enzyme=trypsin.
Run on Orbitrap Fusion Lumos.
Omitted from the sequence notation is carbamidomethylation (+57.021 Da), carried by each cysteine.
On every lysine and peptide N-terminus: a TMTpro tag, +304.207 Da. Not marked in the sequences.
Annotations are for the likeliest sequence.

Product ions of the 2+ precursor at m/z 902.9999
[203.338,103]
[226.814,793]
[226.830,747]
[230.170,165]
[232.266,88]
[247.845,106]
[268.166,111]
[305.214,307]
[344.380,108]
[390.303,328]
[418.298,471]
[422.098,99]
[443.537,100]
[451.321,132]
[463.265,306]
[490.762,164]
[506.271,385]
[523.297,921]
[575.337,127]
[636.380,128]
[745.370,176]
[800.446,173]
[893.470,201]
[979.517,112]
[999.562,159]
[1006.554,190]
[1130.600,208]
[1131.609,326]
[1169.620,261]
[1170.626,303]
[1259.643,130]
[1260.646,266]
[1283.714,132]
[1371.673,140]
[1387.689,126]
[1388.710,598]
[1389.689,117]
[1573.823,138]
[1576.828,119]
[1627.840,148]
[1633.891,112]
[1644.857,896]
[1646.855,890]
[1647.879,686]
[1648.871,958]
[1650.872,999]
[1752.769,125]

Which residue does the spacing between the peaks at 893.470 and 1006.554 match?
It works out to 113.084, which fits leucine or isoleucine (L/I) (residue mass 113.084).

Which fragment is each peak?
y(5) at 523.297; y(6) +I at 636.380; y(9) +SIY at 999.562; y(10) +M at 1130.600; y(11) +E at 1259.643; y(12) +Q at 1387.689; b(1) +I at 418.298; b(5) at 893.470; b(6) +I at 1006.554; b(7) +Y at 1169.620; y(5)-NH3 at 506.271; a(1) at 390.303; cleaved tag at 305.214; b(7) M+1 at 1170.626

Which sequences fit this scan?
IQEMSIYIPPGPR
How sure: 99%

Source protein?
Energy-dependent translational throttle protein EttA (ettA, Q6MNC7), residues 310 to 322.

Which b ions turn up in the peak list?
b1, b5, b6 and b7.